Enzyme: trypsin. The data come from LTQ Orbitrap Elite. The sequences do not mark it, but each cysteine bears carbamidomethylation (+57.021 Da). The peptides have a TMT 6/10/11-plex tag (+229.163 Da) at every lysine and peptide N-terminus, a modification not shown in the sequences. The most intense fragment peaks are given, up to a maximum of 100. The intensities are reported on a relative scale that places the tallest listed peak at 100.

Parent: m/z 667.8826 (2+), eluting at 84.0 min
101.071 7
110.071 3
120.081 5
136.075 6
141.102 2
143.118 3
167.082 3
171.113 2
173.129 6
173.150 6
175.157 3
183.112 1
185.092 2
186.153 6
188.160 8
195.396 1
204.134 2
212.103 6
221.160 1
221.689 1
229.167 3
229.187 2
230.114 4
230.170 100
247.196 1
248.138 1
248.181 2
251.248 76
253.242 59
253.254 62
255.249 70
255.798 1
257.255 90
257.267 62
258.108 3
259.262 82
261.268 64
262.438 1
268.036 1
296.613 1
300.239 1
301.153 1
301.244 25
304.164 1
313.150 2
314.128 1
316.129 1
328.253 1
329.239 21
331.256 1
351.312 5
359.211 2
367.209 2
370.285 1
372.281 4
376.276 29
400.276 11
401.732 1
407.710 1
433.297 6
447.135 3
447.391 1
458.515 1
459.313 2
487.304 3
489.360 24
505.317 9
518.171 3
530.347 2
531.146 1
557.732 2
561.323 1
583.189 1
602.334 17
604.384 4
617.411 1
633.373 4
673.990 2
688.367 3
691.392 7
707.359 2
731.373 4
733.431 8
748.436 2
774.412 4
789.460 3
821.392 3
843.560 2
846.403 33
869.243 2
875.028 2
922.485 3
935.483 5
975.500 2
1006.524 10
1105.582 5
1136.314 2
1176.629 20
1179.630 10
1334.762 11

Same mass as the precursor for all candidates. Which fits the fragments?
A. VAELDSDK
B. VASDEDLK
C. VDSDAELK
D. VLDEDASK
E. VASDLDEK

Selected: B, VASDEDLK.

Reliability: firm, 99%
Peaks accounted for: 376.276 = y1, 489.360 = y2, 604.384 = y3, 733.431 = y4, 935.483 = y6, 1006.524 = y7, 329.239 = b1, 400.276 = b2, 487.304 = b3, 602.334 = b4, 731.373 = b5, 846.403 = b6, 301.244 = a1, 372.281 = a2, 459.313 = a3, 1334.762 = precursor, 230.170 = intact tag